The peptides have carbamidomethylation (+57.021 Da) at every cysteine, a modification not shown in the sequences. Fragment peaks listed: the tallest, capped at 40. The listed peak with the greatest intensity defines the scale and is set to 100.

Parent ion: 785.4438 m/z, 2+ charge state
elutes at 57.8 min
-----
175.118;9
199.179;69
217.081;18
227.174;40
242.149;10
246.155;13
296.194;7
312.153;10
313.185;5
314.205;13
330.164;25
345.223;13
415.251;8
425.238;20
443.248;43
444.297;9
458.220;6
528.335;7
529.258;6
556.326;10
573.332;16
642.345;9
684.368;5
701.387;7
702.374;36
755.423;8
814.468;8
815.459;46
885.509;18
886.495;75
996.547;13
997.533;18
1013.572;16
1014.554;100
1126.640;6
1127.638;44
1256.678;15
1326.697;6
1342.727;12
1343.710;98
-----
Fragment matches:
y1 175.118
a2 199.179
int(SE) 217.081
b2 227.174
int(IQ) 242.149
y2 246.155
b3-H2O 296.194
int(ISE-H2O) 312.153
int(IQA) 313.185
b3 314.205
int(ISE) 330.164
y3 345.223
a4 415.251
b4-H2O 425.238
b4 443.248
int(SEIQ) 458.220
a5 528.335
b5 556.326
y5 573.332
y6-H2O 684.368
y6 702.374
b7 755.423
y7 815.459
y8 886.495
y9-H2O 996.547
y9-NH3 997.533
y9 1014.554
y10 1127.638
y11 1256.678
y12 1343.710
Proposed sequence: IISEIQALQ(+0.98)EVVAR
Posterior probability: 0.99
Alternatives: none
Modified residues: deamidation on Q9; Elemental formula: C69H120N18O23; Theoretical neutral mass: 1568.8774 Da; Precursor mass error: -2.8 ppm; Share of listed intensity explained: 89%; Bonds covered: 11 of 13; From protein: Nuclear receptor subfamily 2 group E member 1 (NR2E1, Q9Y466); Species: Homo sapiens; Measured neutral mass: 1568.873 Da

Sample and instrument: Organism of origin: Homo sapiens. Digestion was done with trypsin. Method used for fragmentation: HCD.